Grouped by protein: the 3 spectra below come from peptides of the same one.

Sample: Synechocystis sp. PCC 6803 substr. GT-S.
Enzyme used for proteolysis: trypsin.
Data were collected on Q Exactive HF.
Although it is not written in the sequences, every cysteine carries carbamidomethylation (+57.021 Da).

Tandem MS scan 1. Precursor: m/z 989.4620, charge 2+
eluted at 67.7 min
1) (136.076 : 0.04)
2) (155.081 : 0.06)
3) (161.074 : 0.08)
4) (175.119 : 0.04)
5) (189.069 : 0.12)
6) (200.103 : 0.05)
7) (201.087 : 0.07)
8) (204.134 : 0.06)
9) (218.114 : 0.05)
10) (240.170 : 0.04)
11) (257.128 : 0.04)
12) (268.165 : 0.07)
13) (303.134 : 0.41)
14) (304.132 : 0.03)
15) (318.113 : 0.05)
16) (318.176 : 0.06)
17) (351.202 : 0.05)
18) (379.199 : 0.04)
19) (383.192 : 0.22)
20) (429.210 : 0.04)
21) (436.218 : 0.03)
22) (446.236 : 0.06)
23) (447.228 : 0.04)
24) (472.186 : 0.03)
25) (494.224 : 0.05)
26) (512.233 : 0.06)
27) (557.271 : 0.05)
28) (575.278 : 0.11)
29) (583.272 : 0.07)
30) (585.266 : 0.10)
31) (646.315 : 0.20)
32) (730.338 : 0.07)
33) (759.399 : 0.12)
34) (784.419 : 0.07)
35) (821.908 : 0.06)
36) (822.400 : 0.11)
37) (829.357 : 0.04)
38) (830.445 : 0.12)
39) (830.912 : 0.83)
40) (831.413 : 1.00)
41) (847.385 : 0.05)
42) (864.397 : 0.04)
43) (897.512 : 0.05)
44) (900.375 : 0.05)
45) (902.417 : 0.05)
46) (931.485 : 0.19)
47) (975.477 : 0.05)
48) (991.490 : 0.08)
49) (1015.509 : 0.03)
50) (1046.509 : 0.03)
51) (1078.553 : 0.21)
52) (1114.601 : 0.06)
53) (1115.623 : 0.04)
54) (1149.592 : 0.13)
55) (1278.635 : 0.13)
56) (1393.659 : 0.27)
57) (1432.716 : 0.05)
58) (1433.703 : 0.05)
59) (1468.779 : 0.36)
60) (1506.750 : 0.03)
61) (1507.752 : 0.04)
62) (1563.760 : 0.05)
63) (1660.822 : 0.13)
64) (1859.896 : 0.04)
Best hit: GMEPGIDEAFTALAEQNGK
Certainty: 99%
Marked peaks:
ion	m/z
y2	204.134
y3	318.176
y4	446.236
y5	575.278
y6	646.315
y7	759.399
y9	931.485
y10	1078.553
y11	1149.592
y12	1278.635
y13	1393.659
y14	1506.750
y15	1563.760
y16	1660.822
y16(2+)	830.912
b2	189.069
b3	318.113
b5	472.186
b6	585.266
b9	900.375
y4-NH3	429.210
y5-H2O	557.271
y16-H2O(2+)	821.908
y16-NH3(2+)	822.400
a2	161.074
internal PG	155.081
internal EA	201.087
internal PGI	268.165
internal PGID	383.192
internal PGIDE	512.233
internal PGIDEA	583.272
y16(2+)+i	831.413
y14+i	1507.752

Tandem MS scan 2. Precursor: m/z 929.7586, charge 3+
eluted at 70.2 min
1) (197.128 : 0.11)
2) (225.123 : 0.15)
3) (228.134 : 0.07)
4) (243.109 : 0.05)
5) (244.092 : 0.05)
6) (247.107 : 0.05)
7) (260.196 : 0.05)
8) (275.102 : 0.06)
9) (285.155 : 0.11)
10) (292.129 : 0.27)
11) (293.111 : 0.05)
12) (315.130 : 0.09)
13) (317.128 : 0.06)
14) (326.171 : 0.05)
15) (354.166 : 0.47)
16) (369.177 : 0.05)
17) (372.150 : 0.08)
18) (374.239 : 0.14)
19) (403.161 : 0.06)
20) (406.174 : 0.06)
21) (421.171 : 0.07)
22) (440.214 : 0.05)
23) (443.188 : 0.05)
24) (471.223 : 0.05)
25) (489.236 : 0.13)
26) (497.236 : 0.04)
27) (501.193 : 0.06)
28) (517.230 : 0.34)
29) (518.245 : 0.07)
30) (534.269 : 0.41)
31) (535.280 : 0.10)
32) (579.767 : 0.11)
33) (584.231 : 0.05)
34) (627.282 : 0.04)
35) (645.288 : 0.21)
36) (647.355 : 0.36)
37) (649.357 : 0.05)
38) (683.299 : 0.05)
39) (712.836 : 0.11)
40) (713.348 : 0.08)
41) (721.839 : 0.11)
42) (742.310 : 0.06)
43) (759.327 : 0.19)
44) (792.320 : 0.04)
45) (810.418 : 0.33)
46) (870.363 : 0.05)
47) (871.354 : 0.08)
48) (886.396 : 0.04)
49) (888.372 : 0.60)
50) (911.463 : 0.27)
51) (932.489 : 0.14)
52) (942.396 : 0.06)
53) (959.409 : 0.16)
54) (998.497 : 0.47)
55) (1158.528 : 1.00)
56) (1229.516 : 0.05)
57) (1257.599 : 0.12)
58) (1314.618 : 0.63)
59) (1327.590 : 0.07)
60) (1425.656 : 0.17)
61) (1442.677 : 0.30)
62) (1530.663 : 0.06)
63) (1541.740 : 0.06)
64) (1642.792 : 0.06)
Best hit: (-17.03)-QLEYQNEAGETVQGVCSTYLCNIK
Certainty: 99%
Marked peaks:
ion	m/z
y2	260.196
y3	374.239
y4	534.269
y5	647.355
y6	810.418
y7	911.463
y8	998.497
y9	1158.528
y9(2+)	579.767
y10	1257.599
y11	1314.618
y12	1442.677
y12(2+)	721.839
y13	1541.740
y14	1642.792
b2	225.123
b3	354.166
b4	517.230
b5	645.288
b6	759.327
b7	888.372
b8	959.409
b14	1530.663
y12-NH3	1425.656
y12-H2O(2+)	712.836
b5-H2O	627.282
b6-NH3	742.310
b7-H2O	870.363
b7-NH3	871.354
b12-H2O	1327.590
a2	197.128
a3	326.171
a4	489.236
internal VQ	228.134
internal QN	243.109
internal NE	244.092
internal EY-H2O	275.102
internal VQG	285.155
internal YQ	292.129
internal EY	293.111
internal NEA	315.130
internal GVC	317.128
internal QNE	372.150
internal EYQ-H2O	403.161
internal YQN	406.174
internal EYQ	421.171
internal QNEA	443.188

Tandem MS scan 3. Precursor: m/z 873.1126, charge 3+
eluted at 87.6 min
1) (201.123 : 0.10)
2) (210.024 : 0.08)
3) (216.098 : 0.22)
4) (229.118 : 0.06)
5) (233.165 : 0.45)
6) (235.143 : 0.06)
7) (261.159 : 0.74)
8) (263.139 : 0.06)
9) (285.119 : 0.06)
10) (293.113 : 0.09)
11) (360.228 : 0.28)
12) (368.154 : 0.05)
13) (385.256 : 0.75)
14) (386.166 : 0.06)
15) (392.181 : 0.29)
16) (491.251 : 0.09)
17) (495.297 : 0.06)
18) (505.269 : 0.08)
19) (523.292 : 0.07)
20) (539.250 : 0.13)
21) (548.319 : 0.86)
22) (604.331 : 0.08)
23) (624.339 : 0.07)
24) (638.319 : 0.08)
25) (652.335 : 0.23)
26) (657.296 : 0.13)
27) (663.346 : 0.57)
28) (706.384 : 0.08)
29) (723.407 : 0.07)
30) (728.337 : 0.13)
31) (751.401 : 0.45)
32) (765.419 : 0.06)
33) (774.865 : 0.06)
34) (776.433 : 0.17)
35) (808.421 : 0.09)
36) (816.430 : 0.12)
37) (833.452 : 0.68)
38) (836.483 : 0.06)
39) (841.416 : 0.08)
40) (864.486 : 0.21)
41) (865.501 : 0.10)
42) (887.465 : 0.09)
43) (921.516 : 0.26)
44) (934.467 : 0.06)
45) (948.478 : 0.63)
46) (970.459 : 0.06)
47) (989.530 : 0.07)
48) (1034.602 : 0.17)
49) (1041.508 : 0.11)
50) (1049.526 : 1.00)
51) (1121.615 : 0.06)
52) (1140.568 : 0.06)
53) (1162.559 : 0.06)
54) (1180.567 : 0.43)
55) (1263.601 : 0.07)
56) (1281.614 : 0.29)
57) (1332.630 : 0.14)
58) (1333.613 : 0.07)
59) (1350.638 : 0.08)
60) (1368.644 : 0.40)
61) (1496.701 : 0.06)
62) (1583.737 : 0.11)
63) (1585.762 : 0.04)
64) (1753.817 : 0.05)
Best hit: LFVYEVIGLSQSTMTDGLDYPIR
Certainty: 99%
Marked peaks:
ion	m/z
y3	385.256
y4	548.319
y5	663.346
y6	776.433
y7	833.452
y8	948.478
y9	1049.526
y10	1180.567
y11	1281.614
y12	1368.644
y13	1496.701
y14	1583.737
b2	261.159
b3	360.228
b4	523.292
b5	652.335
b6	751.401
b7	864.486
b8	921.516
b10	1121.615
y7-NH3	816.430
y10-H2O	1162.559
y11-H2O	1263.601
y12-H2O	1350.638
a2	233.165
a4	495.297
a5	624.339
a6	723.407
internal LS	201.123
internal SQ	216.098
internal EV	229.118
internal VY-CO	235.143
internal VY	263.139
internal YE	293.113
internal VYE	392.181
internal VYEV	491.251
internal YEVI	505.269
internal FVYE	539.250
Looks chimeric with: GDCSAIVAEIAGYFDR, charge 2, m/z 872.40; its peaks: y5 657.296, y6 728.337, y7 841.416, y8 970.459, y10 1140.568

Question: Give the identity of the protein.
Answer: Ferredoxin--NADP reductase (petH, Q55318).

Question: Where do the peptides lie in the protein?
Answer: LFVYEVIGLSQSTMTDGLDYPIR (20-42), QLEYQNEAGETVQGVCSTYLCNIK (216-239), GMEPGIDEAFTALAEQNGK (375-393).

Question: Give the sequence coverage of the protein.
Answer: 16%, that is 66 of 413 residues.